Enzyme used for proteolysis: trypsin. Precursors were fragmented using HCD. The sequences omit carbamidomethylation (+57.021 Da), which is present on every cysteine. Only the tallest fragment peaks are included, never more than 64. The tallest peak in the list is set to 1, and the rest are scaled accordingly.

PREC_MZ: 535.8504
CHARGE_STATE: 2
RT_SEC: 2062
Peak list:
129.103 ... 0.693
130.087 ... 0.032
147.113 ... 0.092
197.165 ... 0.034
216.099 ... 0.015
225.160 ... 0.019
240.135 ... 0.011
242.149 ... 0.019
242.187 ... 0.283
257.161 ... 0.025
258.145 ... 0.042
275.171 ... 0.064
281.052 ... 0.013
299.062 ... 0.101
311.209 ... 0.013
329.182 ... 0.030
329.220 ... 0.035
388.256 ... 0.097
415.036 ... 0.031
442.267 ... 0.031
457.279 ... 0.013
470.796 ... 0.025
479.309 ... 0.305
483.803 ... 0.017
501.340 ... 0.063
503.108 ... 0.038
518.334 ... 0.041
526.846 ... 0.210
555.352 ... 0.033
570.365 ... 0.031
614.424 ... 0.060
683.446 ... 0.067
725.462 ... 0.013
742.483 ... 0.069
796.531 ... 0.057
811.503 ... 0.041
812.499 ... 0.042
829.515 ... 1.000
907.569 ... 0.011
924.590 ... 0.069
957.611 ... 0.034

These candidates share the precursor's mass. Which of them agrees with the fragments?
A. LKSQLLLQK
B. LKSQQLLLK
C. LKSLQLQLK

A; LKSQLLLQK. b and y ion matches: 16 for A, 11 for B and 13 for C.

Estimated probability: 0.99
Peak identities:
129.103	y1-18
130.087	y1-17
147.113	y1
216.099	int(SQ)
225.160	b2-17
242.149	int(QL)
242.187	b2
257.161	y2-18
258.145	y2-17
275.171	y2
311.209	b3-18
329.182	int(SQL)
329.220	b3
388.256	y3
442.267	int(SQLL)
457.279	b4
470.796	y8-17^2
479.309	y8^2
501.340	y4
526.846	precursor-18^2
570.365	b5
614.424	y5
683.446	b6
725.462	y6-17
742.483	y6
796.531	b7
811.503	y7-18
812.499	y7-18 iso1
829.515	y7
907.569	b8-17
924.590	b8
957.611	y8